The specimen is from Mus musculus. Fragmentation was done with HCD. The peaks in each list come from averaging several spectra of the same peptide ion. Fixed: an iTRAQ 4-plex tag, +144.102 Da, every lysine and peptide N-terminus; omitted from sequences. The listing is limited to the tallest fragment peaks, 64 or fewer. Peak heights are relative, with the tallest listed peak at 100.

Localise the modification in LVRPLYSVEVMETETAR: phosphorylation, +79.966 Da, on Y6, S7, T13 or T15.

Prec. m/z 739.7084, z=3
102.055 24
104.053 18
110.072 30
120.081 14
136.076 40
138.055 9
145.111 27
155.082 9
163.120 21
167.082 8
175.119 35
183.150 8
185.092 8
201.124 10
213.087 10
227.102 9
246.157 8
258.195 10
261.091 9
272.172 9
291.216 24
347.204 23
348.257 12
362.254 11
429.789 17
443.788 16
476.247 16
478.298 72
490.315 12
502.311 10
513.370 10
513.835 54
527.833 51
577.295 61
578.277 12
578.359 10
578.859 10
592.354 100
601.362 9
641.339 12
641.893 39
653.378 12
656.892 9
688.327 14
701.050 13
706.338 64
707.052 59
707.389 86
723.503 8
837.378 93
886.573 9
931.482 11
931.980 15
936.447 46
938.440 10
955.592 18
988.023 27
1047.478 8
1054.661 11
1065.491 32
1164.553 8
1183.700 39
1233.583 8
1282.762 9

site: S7 | peptide: LVRPLYS[Phospho]VEVMETETAR. Checked against b6^2 at 443.788 and b6 at 886.573: S7 fits, no fit for Y6. With the modification on S7 there is a fit to y5 at 577.295, y6 at 706.338 and y7 at 837.378; with it on T13 there is not. S7 accounts for y5 at 577.295, y6 at 706.338 and y7 at 837.378, which T15 cannot do.

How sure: 99%
Fragment assignments: imm E 102.055 | imm M 104.053 | imm Y 136.076 | tag ion 145.111 | y1 175.119 | y2 246.157 | b1 258.195 | internal ME 261.091 | y3 347.204 | b5^2 362.254 | b6^2 443.788 | y4 476.247 | b7-H3PO4^2 478.298 | b3 513.370 | b8-H3PO4^2 527.833 | y5 577.295 | b9-H3PO4^2 592.354 | b9^2 641.339 | b10-H3PO4^2 641.893 | y6-H2O 688.327 | y6 706.338 | prec-H3PO4^3 707.052 | prec-H3PO4^3+i 707.389 | b5 723.503 | y7 837.378 | b6 886.573 | y16-H3PO4^2 931.482 | y16-H3PO4^2+i 931.980 | y8 936.447 | b7-H3PO4 955.592 | y9-H2O 1047.478 | b8-H3PO4 1054.661 | y9 1065.491 | y10 1164.553 | b9-H3PO4 1183.700 | y11-H3PO4 1233.583 | b10-H3PO4 1282.762